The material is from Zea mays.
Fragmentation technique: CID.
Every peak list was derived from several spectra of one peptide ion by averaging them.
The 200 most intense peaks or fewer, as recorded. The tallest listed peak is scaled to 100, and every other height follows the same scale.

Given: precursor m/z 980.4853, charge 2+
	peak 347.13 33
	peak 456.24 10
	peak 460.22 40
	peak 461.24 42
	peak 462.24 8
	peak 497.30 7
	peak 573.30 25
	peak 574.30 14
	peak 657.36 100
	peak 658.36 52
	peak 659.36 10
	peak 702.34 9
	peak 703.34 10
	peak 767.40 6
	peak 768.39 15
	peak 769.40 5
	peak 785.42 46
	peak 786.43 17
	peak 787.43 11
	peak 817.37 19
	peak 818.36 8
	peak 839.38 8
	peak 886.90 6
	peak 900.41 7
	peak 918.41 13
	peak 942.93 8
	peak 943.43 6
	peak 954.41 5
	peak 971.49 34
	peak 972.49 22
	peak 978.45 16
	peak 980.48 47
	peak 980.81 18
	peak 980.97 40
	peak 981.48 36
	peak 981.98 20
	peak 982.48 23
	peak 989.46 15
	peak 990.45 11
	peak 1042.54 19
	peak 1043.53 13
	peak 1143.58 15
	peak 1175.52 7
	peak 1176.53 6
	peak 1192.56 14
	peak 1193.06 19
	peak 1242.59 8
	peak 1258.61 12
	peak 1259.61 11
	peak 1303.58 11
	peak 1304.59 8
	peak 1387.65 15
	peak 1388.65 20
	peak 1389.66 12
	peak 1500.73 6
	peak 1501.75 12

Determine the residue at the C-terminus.
K = lysine.

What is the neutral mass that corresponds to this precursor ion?
Mass (neutral) 1958.956 Da, computed as (m/z − 1.00728) × 2.

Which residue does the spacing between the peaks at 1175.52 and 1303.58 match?
The residue matching the gap of 128.06 is glutamine (Q), residue mass 128.06.

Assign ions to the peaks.
b3 at 347.13 | b4 at 460.22 | y3 at 461.24 | y3 isotope at 462.24 | b5 at 573.30 | b5 isotope at 574.30 | y5 at 657.36 | y5 isotope at 658.36 | y5 2nd isotope at 659.36 | b6 at 702.34 | y6-17 at 768.39 | y6-17 isotope at 769.40 | y6 at 785.42 | y6 isotope at 786.43 | y6 2nd isotope at 787.43 | b7 at 817.37 | b7 isotope at 818.36 | b8-18 at 900.41 | b8 at 918.41 | y7 at 971.49 | y7 isotope at 972.49 | prec(2+) at 980.48 | prec(2+) isotope at 980.97 | prec(2+) 2nd isotope at 981.48 | prec(2+) 3rd isotope at 981.98 | b9 at 989.46 | b9 isotope at 990.45 | y8 at 1042.54 | y8 isotope at 1043.53 | y9 at 1143.58 | b10 at 1175.52 | b10 isotope at 1176.53 | y10 at 1258.61 | y10 isotope at 1259.61 | b11 at 1303.58 | b11 isotope at 1304.59 | y11 at 1387.65 | y11 isotope at 1388.65 | y11 2nd isotope at 1389.66 | y12 at 1500.73

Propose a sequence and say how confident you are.
TNMLIEDTAWQPVWQK (0.99)

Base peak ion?
The identity of the m/z 657.36 peak is y5: the last 5 residues (PVWQK), charge 1+.

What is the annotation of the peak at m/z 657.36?
The m/z 657.36 peak is y5, meaning the last 5 residues (PVWQK), charge 1+.

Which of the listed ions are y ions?
y3, y5, y6, y7, y8, y9, y10, y11 and y12.

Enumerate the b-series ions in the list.
b3, b4, b5, b6, b7, b8, b9, b10 and b11.